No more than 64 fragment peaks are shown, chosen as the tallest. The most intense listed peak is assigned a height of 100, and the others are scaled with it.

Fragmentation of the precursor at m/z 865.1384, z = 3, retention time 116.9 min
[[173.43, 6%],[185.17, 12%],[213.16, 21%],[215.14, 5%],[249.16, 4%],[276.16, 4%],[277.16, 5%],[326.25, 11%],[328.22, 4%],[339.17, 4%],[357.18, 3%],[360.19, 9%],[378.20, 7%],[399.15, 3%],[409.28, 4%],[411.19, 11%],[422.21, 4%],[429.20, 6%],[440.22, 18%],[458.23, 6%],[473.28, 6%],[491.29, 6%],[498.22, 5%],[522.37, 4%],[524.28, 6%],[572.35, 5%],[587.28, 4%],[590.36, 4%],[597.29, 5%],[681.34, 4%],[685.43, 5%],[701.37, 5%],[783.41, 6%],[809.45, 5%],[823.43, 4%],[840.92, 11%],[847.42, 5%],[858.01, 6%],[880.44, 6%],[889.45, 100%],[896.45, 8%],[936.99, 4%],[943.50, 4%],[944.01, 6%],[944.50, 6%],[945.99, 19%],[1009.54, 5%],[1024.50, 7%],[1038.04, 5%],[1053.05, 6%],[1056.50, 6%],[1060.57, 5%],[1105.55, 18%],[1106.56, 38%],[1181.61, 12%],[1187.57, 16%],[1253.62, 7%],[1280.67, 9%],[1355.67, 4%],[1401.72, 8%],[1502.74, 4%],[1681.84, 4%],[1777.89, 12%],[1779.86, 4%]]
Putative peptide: LVLYTILPN(+0.98)GEVVGDTVKYEIEK (near certain)
PTMs: deamidation on N9
Formula: C120H193N25O38
Error: -0.2 ppm
Bond coverage: 13 of 22
Source protein: Alpha-2-macroglobulin-P (A2m, Q6GQT1)
Position in protein: 546-568
Observed mass: 2592.393 Da
Order not fixed by the main ion series: L1-V2, G10-V12, G14-V17, Y19-I21, E22-K23
Peaks accounted for:
* 185.17 = a(2)
* 213.16 = b(2)
* 215.14 = int TI
* 249.16 = int LY-CO
* 276.16 = y(2)
* 277.16 = int LY
* 326.25 = b(3)
* 328.22 = int TIL
* 360.19 = int LYT-H2O
* 378.20 = int LYT
* 399.15 = int PN(+0.98)GE
* 491.29 = int LYTI
* 498.22 = int PN(+0.98)GEV
* 572.35 = b(5)-H2O
* 590.36 = b(5)
* 597.29 = int PN(+0.98)GEVV
* 681.34 = y(5)
* 685.43 = b(6)-H2O
* 783.41 = y(14)²⁺
* 809.45 = y(6)
* 840.92 = y(15)²⁺
* 880.44 = y(16)-H2O²⁺
* 889.45 = y(16)²⁺
* 936.99 = y(17)-H2O²⁺
* 945.99 = y(17)²⁺
* 1053.05 = y(19)²⁺
* 1181.61 = y(10)
* 1280.67 = y(11)
* 1777.89 = y(16)

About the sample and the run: The origin of the sample is Mus musculus. The sample: material: placental extracellular vesicles; time: embryonic day 10.5; extract: size exclusion chromatography EVs, gel band. Proteins were digested with trypsin. The mass spectrometer used for acquisition was Orbitrap Fusion.